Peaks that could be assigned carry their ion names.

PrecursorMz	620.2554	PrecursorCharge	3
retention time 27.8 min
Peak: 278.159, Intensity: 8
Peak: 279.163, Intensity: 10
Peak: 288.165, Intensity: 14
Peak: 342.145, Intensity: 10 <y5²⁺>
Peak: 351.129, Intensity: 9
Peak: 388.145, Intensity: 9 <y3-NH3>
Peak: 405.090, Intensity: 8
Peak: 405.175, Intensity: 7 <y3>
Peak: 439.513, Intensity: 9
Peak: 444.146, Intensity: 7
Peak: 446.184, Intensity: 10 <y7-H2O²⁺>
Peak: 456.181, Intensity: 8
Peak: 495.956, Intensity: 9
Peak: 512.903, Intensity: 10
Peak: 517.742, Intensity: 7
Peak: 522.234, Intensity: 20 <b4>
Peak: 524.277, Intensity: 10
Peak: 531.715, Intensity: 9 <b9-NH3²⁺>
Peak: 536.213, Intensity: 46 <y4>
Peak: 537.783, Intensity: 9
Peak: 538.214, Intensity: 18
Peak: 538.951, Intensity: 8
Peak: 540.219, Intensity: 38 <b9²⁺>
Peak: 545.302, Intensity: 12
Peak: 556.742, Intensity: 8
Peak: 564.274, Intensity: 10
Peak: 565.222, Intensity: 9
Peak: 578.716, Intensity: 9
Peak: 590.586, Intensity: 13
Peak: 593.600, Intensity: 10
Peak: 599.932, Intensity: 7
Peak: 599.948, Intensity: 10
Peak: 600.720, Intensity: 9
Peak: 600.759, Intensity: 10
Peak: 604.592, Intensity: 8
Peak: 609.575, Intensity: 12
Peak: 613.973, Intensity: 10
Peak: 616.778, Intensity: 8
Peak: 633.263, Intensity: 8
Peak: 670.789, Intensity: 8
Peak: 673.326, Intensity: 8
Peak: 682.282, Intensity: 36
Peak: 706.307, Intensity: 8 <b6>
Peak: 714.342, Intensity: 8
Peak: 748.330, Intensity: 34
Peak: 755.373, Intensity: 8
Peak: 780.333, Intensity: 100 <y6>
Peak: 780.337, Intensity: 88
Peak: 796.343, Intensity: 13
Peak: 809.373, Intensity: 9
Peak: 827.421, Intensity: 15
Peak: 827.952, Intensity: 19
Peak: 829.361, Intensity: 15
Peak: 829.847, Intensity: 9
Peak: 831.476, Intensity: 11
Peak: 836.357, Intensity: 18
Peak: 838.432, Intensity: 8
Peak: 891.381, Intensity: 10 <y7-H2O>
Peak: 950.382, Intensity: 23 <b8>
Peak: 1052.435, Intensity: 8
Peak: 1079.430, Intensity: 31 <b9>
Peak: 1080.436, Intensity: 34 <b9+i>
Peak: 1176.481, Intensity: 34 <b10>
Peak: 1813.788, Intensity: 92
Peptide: SDYRPSEDEPFMN(+0.98)DR
Chance of being right: 85%
PTMs: deamidation on N13
Formula: C77H111N21O31S
Monoisotopic mass: 1857.7476 Da
Explained intensity: 35%
Backbone bonds with an ion: 7 of 14
Taxon: Caulobacter vibrioides
Precursor neutral mass: 1857.744 Da

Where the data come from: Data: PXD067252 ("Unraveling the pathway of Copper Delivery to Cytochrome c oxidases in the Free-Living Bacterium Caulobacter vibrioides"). The sample originates from Caulobacter vibrioides NA1000. Sample conditions: strain: NA1000; material: whole cells. For digestion, trypsin was used. MS used: timsTOF Pro.